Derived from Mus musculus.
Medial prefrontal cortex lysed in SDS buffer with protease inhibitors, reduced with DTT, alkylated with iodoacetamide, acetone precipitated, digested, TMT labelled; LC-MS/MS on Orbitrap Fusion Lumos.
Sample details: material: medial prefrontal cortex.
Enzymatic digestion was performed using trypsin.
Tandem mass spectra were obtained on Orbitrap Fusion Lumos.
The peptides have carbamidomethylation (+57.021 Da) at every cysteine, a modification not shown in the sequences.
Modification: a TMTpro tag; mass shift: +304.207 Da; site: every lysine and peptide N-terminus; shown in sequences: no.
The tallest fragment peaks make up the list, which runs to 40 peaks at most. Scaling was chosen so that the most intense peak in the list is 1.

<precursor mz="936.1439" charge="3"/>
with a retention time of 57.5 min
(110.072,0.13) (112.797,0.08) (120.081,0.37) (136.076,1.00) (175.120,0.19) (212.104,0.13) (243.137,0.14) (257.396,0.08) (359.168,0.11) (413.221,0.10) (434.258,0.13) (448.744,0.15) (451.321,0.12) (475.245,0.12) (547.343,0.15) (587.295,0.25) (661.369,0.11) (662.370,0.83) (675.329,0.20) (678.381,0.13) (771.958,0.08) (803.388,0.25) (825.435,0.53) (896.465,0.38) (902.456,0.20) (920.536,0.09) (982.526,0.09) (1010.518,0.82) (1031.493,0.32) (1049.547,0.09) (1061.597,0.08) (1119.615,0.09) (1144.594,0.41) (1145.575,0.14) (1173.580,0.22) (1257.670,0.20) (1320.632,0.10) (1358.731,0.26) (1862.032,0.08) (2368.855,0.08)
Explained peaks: 175.120 is y1 | 475.245 is y3 | 675.329 is y5 | 803.388 is y6 | 902.456 is y7 | 1031.493 is y8 | 1144.594 is y9 | 1257.670 is y10 | 1358.731 is y11 | 434.258 is b1 | 547.343 is b2 | 662.370 is b3 | 825.435 is b4 | 896.465 is b5 | 1010.518 is b6 | 1173.580 is b7 | 1320.632 is b8 | 982.526 is a6 | 243.137 is internal-IE | 110.072 is immonium H | 120.081 is immonium F | 136.076 is immonium Y
Ranking:
* EIDYANYFQTLIEVQAEYHR: very strong, 99%
Modified residues: only the fixed ones; Mass error: +5.8 ppm; Bonds covered: 17 of 19; Source protein: Rho GTPase-activating protein 44 (Arhgap44, Q5SSM3); Location: 208-227; Organism: Mus musculus; Order not fixed by the main ion series: A16-E17, Y18-H19